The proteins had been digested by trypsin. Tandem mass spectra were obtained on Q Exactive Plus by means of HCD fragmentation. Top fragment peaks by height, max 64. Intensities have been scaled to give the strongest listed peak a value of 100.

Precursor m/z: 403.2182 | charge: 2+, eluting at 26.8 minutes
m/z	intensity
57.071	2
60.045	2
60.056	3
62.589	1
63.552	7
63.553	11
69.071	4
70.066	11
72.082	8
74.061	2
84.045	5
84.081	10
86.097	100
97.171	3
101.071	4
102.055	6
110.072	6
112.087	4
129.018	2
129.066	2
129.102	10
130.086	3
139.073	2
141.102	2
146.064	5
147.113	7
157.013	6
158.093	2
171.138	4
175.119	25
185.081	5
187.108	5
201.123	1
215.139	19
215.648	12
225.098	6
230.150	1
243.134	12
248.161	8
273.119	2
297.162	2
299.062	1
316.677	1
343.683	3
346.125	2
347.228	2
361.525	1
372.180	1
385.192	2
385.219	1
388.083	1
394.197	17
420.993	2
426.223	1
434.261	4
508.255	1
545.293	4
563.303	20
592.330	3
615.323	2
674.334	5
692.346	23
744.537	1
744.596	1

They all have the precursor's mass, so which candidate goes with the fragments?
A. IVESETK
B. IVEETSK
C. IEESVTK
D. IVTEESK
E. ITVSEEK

The answer is C.

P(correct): 99%
What each peak is: Imm-S 60.045; Imm-V 72.082; Imm-T 74.061; Imm-E-H2O 84.045; Imm-K-NH3 84.081; Imm-L/I 86.097; Imm-E 102.055; y1-H2O 129.102; y1-NH3 130.086; y1 147.113; SV internal 187.108; VT internal 201.123; a2 215.139; y2-H2O 230.150; b2 243.134; y2 248.161; EES internal 346.125; y3 347.228; b3 372.180; y4 434.261; y5-H2O 545.293; y5 563.303; y6-H2O 674.334; y6 692.346